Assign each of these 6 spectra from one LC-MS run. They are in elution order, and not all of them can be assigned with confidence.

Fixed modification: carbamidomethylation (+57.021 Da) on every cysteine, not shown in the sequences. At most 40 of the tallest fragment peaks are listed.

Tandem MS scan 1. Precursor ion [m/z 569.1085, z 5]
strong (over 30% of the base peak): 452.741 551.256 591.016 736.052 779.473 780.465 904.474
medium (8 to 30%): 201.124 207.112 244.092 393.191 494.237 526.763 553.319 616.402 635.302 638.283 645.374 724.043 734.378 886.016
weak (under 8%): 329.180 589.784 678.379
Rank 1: VTIHGVGLHGLKPPPGPLYVGNSGTSMR
Probability correct: 0.45
Competing matches: VTIHGVGLHGLKPPPGPIYVGNSGTSMR, 0.45
The I/L forms fit the peaks equally well.
Annotated peaks (top candidate): 591.016 b18 3+, 551.256 y5, 553.319 b17 3+, 393.191 y3, 494.237 y4, 645.374 b19 3+, 201.124 b2, 638.283 y6, 886.016 b18 2+

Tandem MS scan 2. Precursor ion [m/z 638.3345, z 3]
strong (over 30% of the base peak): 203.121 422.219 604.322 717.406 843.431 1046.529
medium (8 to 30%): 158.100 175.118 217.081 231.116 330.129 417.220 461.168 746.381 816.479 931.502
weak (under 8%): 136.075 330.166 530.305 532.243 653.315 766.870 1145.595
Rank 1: SEIIQLSAEVPSELGGQR
Probability correct: 0.90
Modified residues: none
Taxon: Pseudomonas putida
Annotated peaks: 843.431 y8, 422.219 y8 2+, 175.118 y1, 746.381 y7, 417.220 y4, 217.081 b2, 330.166 b3, 530.305 y5
Likely also present: MVDDVLGQMIR, 2+, precursor 638.82. Ions: 231.116 b2, 461.168 b4, 604.322 y5, 717.406 y6, 816.479 y7, 931.502 y8, 1046.529 y9, 1145.595 y10

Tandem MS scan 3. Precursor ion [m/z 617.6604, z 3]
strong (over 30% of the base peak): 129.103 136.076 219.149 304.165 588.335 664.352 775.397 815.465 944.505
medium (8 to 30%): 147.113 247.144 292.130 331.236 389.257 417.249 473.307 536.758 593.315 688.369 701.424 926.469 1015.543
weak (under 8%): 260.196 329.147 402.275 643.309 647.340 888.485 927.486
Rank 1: FVGLYQQAENLDAAALK
Probability correct: 0.99
Modified residues: none
Taxon: Pseudomonas putida
Annotated peaks: 219.149 a2, 136.076 imm. Y, 588.335 y6, 129.103 y1-H2O, 815.465 y8, 944.505 y9, 304.165 b3, 473.307 y5, 292.130 internal YQ, 247.144 b2, 147.113 y1, 331.236 y3, 701.424 y7, 1015.543 y10, 417.249 b4, 389.257 a4, 260.196 y2, 402.275 y4, 927.486 y9-NH3, 329.147 internal QAE

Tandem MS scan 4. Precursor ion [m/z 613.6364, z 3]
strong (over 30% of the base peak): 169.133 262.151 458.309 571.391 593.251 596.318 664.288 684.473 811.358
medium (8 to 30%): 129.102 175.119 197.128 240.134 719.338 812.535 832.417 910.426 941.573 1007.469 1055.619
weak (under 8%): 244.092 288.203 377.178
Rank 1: VGDQFTALPVFATDDSR
Probability correct: 0.99
Modified residues: none
Taxon: Pseudomonas putida
Annotated peaks: 811.358 y7, 262.151 y2, 169.133 internal PV-CO, 664.288 y6, 593.251 y5, 832.417 b8, 175.119 y1, 197.128 internal PV, 1007.469 y9, 129.102 a2, 719.338 b7, 910.426 y8, 377.178 y3, 244.092 internal DQ

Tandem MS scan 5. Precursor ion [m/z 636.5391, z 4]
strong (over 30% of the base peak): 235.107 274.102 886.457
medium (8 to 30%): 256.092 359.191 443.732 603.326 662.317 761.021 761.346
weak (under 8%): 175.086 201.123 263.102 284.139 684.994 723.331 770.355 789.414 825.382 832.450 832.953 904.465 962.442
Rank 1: DFNDGREVAGMFLEHYPGMTEK
Probability correct: 0.60
Annotated peaks: 235.107 a2, 662.317 y6, 359.191 y3-H2O, 761.346 y13-H2O 2+, 761.021 y20 3+, 825.382 y7, 263.102 b2, 962.442 y8, 770.355 y13 2+

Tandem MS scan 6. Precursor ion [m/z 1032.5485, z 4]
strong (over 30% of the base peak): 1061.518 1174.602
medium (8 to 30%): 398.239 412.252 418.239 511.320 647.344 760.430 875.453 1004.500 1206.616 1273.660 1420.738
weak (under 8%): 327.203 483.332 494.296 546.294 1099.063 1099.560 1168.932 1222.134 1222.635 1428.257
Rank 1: LALNVLNNSPLPVPTLRDIEDHDAVFVLGEDLTQTAAR
Probability correct: 0.90
Modified residues: none
Taxon: Pseudomonas putida
Annotated peaks: 1061.518 y10, 1174.602 y11, 1420.738 y13, 647.344 y6, 511.320 b5, 1273.660 y12, 875.453 y8, 1004.500 y9, 398.239 internal ALNV, 760.430 y7, 412.252 b4, 418.239 y4, 494.296 b5-NH3, 546.294 y5, 327.203 internal LNV

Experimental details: Biological source: Pseudomonas putida KT2440. Conditions of this sample: strain: PaW85 (KT2440 isogenic); material: whole cells; genotype: truA deletion; medium: M9 glucose + casamino acids; time: mid-log phase. Cleaved with trypsin. What were the spectra measured on? LTQ Orbitrap XL.